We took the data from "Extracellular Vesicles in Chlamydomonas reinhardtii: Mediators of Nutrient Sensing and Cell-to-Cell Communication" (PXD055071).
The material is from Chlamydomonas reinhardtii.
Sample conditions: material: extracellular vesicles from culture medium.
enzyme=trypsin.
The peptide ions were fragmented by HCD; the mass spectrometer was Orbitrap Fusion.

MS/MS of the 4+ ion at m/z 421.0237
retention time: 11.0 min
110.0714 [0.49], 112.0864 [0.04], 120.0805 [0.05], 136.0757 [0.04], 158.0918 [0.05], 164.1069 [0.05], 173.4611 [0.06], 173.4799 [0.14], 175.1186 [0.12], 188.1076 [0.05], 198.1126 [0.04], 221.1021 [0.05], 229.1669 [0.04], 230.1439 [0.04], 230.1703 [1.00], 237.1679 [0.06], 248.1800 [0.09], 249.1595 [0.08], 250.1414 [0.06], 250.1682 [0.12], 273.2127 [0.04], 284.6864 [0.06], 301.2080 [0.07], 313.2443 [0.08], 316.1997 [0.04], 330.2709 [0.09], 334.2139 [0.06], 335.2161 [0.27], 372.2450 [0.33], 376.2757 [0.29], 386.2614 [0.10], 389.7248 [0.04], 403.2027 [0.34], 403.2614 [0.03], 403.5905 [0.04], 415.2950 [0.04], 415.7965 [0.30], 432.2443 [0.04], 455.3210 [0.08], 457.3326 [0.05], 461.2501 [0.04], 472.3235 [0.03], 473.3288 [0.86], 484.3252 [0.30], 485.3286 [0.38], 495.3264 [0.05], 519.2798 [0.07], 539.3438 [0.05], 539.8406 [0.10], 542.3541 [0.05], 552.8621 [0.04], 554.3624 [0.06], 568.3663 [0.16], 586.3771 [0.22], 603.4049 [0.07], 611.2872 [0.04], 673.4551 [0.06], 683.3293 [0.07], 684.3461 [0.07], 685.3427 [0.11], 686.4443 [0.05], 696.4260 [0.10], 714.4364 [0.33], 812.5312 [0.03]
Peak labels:
110.07: imm H
230.17: tag ion
237.17: y2²⁺
273.21: a1
301.21: b1
372.25: b2
376.28: y1
403.59: b7³⁺
415.80: y3²⁺
455.32: y2-H2O
457.33: a3
473.33: y2
484.33: y4²⁺
485.33: b3
495.33: internal-HK[TMT6plex]
539.84: y5-NH3²⁺
568.37: b4-H2O
586.38: b4
686.44: a5
696.43: b5-H2O
714.44: b5
ID: [TMT6plex]-AALTQHK[TMT6plex]PK[TMT6plex]
Certainty: 99%
Mods: a TMT 6/10/11-plex tag on the N-terminus, a TMT 6/10/11-plex tag on K7 and a TMT 6/10/11-plex tag on K9
Monoisotopic mass: 1680.0655 Da
Mass error: +0.1 ppm
Matched intensity: 63%
Bonds covered: 8 of 8
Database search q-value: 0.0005
Protein: alanine--glyoxylate transaminase (CHLRE_06g294650v5, A8JFJ2)
Taxon: Chlamydomonas reinhardtii
Neutral mass: 1680.066 Da
Order taken from the database: none